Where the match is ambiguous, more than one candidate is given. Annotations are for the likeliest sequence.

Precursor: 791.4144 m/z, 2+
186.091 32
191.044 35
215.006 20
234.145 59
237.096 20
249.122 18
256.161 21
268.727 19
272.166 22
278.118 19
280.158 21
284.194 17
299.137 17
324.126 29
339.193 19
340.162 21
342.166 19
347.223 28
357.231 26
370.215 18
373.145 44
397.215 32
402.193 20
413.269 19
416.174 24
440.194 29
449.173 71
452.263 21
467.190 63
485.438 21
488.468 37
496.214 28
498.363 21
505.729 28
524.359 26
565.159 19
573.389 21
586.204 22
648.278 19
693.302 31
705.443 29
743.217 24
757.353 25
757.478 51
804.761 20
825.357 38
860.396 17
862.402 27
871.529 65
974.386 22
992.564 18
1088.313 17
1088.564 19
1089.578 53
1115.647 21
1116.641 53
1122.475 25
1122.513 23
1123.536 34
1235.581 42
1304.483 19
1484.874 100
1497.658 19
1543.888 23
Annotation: 234.145 y2 +SK; 347.223 y3 +L; 573.389 y5 +IL; 757.478 y7 +PS; 871.529 y8 +N; 1115.647 y10 +PF; 467.190 b4; 825.357 b7 +PFN; 1122.513 b10 +PSI; 449.173 b4-18; 693.302 b6-18; 496.214 b9-18^2+; 299.137 int NPS
Candidate: EAEHPFNPSILLSK
Confidence: 99%
Other possibilities: none in contention
Elemental formula: C72H112N18O22; Theoretical neutral mass: 1580.8199 Da; Precursor mass error: -3.5 ppm; Explained intensity: 28%; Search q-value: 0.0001; Protein: Cytochrome P450 2D26 (Cyp2d26, P10634); Species: Rattus norvegicus; Order not fixed by the main ion series: E1-H4, P5-F6, P8-S9, S13-K14

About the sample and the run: The material is from Rattus norvegicus. Sample details: strain: Sprague-Dawley; material: liver tissue. The peptides come from proteins digested with trypsin. Which instrument? impact II.